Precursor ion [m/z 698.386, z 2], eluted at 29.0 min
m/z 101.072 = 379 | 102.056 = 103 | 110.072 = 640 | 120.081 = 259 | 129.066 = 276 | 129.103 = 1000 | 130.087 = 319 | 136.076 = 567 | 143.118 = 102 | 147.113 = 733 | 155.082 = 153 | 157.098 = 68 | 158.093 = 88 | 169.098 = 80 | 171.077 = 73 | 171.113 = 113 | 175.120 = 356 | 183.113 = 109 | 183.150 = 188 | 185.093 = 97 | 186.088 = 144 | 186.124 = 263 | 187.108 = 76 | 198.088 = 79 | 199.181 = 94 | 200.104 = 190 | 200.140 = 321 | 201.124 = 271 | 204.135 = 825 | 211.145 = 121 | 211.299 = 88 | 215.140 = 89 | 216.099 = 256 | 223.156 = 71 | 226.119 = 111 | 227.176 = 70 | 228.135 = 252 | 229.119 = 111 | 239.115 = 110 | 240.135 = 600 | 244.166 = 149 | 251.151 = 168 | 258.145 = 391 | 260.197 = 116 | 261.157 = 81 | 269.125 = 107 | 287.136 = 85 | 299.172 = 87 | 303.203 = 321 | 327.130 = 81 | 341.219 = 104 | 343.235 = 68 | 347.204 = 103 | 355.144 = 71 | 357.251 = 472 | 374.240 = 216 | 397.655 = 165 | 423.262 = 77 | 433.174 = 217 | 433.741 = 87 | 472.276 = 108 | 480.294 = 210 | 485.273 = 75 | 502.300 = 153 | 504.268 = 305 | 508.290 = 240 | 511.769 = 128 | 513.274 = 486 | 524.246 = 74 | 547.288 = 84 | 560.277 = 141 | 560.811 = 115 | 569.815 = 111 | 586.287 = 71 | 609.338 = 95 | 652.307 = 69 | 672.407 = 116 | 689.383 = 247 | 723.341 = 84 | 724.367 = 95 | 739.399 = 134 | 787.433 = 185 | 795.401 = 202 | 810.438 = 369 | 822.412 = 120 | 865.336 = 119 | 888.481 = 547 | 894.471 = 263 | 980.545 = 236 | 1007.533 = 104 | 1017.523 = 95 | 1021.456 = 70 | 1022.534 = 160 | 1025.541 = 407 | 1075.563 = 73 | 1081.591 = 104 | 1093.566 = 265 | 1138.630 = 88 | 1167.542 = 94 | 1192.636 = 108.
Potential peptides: {"GSLLHTDAVQAVGK": "low, 50%", "GSILHTDAVQAVGK": "low, 50%"}
Observed mass: 1394.757 Da
Ion assignments (first sequence):
| m/z | ion |
|---|---|
| 147.113 | y1 |
| 204.135 | y2 |
| 303.203 | y3 |
| 374.240 | y4 |
| 502.300 | y5 |
| 672.407 | y7 |
| 787.433 | y8 |
| 888.481 | y9 |
| 1025.541 | y10 |
| 513.274 | y10^2+ |
| 1138.630 | y11 |
| 569.815 | y11^2+ |
| 258.145 | b3 |
| 508.290 | b5 |
| 609.338 | b6 |
| 724.367 | b7 |
| 795.401 | b8 |
| 894.471 | b9 |
| 1022.534 | b10 |
| 511.769 | b10^2+ |
| 1093.566 | b11 |
| 547.288 | b11^2+ |
| 1192.636 | b12 |
| 129.103 | y1-H2O |
| 130.087 | y1-NH3 |
| 186.124 | y2-H2O |
| 187.108 | y2-NH3 |
| 485.273 | y5-NH3 |
| 1007.533 | y10-H2O |
| 504.268 | y10-H2O^2+ |
| 560.811 | y11-H2O^2+ |
| 240.135 | b3-H2O |
| 1075.563 | b11-H2O |
| 480.294 | a5 |
| 689.383 | parent-H2O^2+ |
| 143.118 | int. AV-CO |
| 157.098 | int. VG |
| 171.113 | int. AV |
| 183.113 | int. SL-H2O |
| 199.181 | int. LL-CO |
| 200.104 | int. QA |
| 200.140 | int. VQ-CO |
| 201.124 | int. SL |
| 223.156 | int. LH-CO |
| 227.176 | int. LL |
| 228.135 | int. VQ |
| 239.115 | int. HT |
| 251.151 | int. LH |
| 299.172 | int. AVQ |
| 101.072 | imm(Q) |
| 110.072 | imm(H) |

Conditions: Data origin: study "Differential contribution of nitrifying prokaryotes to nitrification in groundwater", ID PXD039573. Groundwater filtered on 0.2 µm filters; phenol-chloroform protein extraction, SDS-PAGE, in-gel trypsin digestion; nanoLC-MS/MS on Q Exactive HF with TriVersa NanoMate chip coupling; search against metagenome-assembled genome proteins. Sample conditions: material: groundwater filter biomass (0.2 µm); setting: karstic carbonate rock aquifer groundwater; extract: phenol-chloroform protein extract, in-gel tryptic digest. Enzyme used for proteolysis: trypsin. Setup: Q Exactive HF, HCD.